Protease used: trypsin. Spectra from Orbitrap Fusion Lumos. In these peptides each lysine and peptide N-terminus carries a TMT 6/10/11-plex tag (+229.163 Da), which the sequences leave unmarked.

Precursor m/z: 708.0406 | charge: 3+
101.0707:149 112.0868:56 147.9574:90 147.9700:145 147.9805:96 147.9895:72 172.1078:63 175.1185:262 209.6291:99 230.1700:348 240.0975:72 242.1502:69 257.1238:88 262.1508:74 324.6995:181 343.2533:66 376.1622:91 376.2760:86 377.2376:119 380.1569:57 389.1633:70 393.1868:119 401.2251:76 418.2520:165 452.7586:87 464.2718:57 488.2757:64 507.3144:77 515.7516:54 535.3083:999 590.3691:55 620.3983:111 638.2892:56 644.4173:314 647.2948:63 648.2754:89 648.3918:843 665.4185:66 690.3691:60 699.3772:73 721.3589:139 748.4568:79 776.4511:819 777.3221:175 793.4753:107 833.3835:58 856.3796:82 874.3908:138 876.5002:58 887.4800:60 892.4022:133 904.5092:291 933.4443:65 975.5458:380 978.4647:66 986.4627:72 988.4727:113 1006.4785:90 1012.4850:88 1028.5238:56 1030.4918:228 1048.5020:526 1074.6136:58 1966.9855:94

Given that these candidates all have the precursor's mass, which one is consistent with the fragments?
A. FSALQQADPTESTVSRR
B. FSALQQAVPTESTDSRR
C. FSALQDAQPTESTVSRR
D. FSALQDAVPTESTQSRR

B (FSALQQAVPTESTDSRR). Per candidate, the matched b and y ions number 10 for A, 13 for B, 8 for C and 8 for D.

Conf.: 99%
Interpreted peaks: imm(Q) (101.0707), imm(R-NH3) (112.0868), y1 (175.1185), y3 2+ (209.6291), cleaved tag (230.1700), internal LQ (242.1502), internal QQ (257.1238), b1 (377.2376), y3-NH3 (401.2251), y3 (418.2520), b2 (464.2718), a3 (507.3144), y9-H2O 2+ (515.7516), b3 (535.3083), a4 (620.3983), b4 (648.3918), y6 (721.3589), a5 (748.4568), b5 (776.4511), b6-NH3 (887.4800), b6 (904.5092), y8-H2O (933.4443), b7 (975.5458), y9-H2O (1030.4918), y9 (1048.5020), b8 (1074.6136)